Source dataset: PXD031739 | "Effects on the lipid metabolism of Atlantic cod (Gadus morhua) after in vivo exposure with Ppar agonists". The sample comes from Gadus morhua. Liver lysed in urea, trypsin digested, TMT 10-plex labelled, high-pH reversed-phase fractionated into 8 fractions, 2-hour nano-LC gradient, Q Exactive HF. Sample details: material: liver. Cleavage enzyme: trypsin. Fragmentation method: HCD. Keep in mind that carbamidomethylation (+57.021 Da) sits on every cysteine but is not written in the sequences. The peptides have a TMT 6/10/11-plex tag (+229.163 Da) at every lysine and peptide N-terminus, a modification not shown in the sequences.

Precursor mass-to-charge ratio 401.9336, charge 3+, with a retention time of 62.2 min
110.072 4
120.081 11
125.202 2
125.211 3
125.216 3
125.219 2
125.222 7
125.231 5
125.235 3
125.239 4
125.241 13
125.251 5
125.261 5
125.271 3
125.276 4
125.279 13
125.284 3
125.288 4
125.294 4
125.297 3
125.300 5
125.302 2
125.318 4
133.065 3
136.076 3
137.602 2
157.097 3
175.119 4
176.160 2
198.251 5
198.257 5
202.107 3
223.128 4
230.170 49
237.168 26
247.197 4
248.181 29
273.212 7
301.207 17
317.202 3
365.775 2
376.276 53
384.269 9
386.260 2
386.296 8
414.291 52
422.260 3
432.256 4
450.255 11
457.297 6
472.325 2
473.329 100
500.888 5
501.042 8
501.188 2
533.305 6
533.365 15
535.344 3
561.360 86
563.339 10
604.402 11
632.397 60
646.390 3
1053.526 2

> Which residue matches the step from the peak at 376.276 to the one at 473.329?
Difference 97.053, in line with proline (P) (residue mass 97.053).

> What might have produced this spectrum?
{"ALFAVPK": "confident"}

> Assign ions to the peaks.
120.081 [imm(F)], 230.170 [whole tag], 237.168 [y2(2+)], 273.212 [a1], 301.207 [b1], 376.276 [y1], 386.296 [a2], 414.291 [b2], 473.329 [y2], 533.365 [a3], 561.360 [b3], 604.402 [a4], 632.397 [b4]

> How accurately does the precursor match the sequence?
The expected m/z is 401.9337, making the error -0.3 ppm.